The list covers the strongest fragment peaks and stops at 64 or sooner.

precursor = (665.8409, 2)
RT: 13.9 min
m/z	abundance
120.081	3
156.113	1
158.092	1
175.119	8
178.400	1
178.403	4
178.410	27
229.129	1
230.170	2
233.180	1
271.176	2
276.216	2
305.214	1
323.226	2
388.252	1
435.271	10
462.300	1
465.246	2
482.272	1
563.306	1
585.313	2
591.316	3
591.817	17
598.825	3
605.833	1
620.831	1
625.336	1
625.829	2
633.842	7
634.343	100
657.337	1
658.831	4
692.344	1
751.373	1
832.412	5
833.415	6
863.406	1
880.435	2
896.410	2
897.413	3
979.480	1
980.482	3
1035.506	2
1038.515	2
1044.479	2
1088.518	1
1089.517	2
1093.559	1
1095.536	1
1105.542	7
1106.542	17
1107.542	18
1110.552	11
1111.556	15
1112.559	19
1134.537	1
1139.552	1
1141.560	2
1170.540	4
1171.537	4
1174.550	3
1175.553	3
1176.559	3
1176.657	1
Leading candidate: [+304.2071]-M[+15.9949]QNSDFLR - 0.90
Molecular formula: C50[13C]7H92N14[15N]2O18S
Mass error: +0.1 ppm
Matched intensity: 12%
Cleavages seen: 3 of 7
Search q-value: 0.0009
Species: Homo sapiens
Residues the ladder does not order: M1-Q2, N3-D5, F6-L7
Fragment ions: 120.081 = imm. F; 158.092 = y1-NH3; 175.119 = y1; 271.176 = y2-NH3; 305.214 = tag ion; 435.271 = y3; 633.842 = p-CH4SO++; 657.337 = p-NH3++; 751.373 = y6; 832.412 = b5-CH4SO; 896.410 = b5; 979.480 = b6-CH4SO; 1139.552 = b7-NH3

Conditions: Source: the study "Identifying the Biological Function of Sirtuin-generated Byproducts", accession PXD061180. Material from Homo sapiens was analysed. Experimental condition: strain: HCT116; material: cell lysate; extract: soluble fraction after 48-58 °C heat gradient; multiplexed treatments: water control, O-acetyl-ADP-ribose, ADP-ribose, nicotinamide, NAD, AMP (1 mM each). The digestion used trypsin. Recorded with HCD fragmentation (instrument: Orbitrap Fusion Lumos).